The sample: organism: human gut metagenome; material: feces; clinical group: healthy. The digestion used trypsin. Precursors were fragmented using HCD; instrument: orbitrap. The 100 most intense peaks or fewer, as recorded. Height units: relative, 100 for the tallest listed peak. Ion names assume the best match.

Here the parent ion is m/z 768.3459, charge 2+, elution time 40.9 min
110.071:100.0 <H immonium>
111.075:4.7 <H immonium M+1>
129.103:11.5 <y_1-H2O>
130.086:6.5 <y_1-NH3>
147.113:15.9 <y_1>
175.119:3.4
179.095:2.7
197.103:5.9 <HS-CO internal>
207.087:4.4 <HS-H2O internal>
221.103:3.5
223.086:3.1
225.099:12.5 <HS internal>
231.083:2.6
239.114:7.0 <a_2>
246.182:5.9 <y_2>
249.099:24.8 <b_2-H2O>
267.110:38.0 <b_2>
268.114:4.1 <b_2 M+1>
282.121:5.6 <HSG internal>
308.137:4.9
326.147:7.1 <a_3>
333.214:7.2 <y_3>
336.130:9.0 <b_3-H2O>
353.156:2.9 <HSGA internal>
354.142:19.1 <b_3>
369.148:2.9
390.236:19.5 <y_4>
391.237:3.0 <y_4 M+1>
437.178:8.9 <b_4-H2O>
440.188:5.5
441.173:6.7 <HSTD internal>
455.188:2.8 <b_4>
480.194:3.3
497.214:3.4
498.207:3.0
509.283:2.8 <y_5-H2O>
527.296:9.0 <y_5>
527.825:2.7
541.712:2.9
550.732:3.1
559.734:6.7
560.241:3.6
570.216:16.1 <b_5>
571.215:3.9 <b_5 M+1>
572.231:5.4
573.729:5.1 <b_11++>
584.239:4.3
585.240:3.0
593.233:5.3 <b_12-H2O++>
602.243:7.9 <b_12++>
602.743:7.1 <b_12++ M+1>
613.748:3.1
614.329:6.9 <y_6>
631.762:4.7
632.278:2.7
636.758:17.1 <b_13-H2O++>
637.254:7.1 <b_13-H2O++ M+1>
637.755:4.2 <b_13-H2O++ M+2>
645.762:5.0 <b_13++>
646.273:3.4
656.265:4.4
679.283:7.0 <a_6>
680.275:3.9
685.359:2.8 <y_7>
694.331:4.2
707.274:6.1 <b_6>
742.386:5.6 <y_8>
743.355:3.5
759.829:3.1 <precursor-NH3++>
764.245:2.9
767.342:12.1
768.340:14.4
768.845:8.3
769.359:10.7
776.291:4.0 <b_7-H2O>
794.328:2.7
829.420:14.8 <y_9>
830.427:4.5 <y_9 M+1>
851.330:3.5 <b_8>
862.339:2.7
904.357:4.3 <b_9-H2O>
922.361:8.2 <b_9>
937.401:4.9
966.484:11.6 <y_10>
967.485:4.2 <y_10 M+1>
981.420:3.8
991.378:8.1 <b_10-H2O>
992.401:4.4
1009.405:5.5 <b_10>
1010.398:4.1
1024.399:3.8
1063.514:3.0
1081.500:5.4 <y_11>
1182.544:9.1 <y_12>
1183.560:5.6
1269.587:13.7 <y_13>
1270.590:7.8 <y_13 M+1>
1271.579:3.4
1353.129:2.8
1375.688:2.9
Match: (ac)-SHSTDHSGASHGSVK
Match confidence: secure
Modified residues: acetylation on the N-terminus
Calculated mass: 1534.6760 Da
Error: +0.8 ppm
Share of listed intensity explained: 74%
Backbone bonds with an ion: 13 of 14
Residues whose order the peaks leave open: S1-H2